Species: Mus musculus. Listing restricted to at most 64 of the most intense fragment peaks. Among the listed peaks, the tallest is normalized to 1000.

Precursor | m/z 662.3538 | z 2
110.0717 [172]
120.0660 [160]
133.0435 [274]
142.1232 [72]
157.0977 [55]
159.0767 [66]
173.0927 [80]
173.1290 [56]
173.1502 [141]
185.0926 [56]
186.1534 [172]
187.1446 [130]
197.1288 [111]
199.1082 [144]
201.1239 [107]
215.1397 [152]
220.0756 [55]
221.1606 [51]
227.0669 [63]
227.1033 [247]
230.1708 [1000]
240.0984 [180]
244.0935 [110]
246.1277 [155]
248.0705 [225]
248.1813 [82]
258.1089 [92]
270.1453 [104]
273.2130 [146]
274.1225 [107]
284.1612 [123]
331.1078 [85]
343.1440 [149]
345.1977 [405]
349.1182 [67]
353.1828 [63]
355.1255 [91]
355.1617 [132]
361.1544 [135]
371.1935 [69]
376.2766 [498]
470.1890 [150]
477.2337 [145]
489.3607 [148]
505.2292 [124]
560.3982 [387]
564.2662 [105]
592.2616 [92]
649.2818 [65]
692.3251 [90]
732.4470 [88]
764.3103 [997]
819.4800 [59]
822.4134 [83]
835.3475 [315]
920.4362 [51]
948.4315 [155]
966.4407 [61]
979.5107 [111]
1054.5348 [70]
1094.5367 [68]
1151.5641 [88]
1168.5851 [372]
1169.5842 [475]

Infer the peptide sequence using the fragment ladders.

A neutral mass of 1322.693 Da follows from the precursor at m/z 662.3538 with charge 2+.

y series, read from the C-terminus, starting from water plus a proton (19.018):
y1 376.2766: +357.2588 = K(+229.16)
y2 489.3607: +113.0841 = L/I
y3 560.3982: +71.0375 = A
y5 732.4470: +172.0488 = a gap that could be D + G
y6 819.4800: +87.0330 = S
y7 979.5107: +160.0307 = C(+57.02)
Interval from the last y ion to the full peptide (MH+): 344.19 = a mass that would fit D, after taking off the terminal +229.16

Stepping through the b ions from the N-terminus, beginning from a proton (1.007):
b1 345.1977: +344.1904 = a mass that would fit D, after taking off the terminal +229.16
b2 505.2292: +160.0315 = C(+57.02)
b3 592.2616: +87.0324 = S
b4 649.2818: +57.0202 = G
b5 764.3103: +115.0285 = D
b6 835.3475: +71.0372 = A
b7 948.4315: +113.0840 = L/I
End of the b ladder to MH+ - H2O: 357.26 = K(+229.16)

The steps fix [344.1904 Da]C(cam)SGDALK(tmt), where a mass stands for residues that they leave open. Leu and Ile weigh the same, so both are written L.

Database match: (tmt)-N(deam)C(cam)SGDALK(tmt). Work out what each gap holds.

(tmt)-N(deam) weighs 344.190, for the gap of 344.1904.
Peptide mass: 1322.691 Da (calculated).

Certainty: confident
What each peak is: {"376.2766": "y1", "489.3607": "y2", "560.3982": "y3", "732.4470": "y5", "819.4800": "y6", "979.5107": "y7", "345.1977": "b1", "505.2292": "b2", "592.2616": "b3", "649.2818": "b4", "764.3103": "b5", "835.3475": "b6", "948.4315": "b7", "477.2337": "a2", "564.2662": "a3", "920.4362": "a7", "244.0935": "int GDA", "133.0435": "C(cam) immonium", "230.1708": "whole tag"}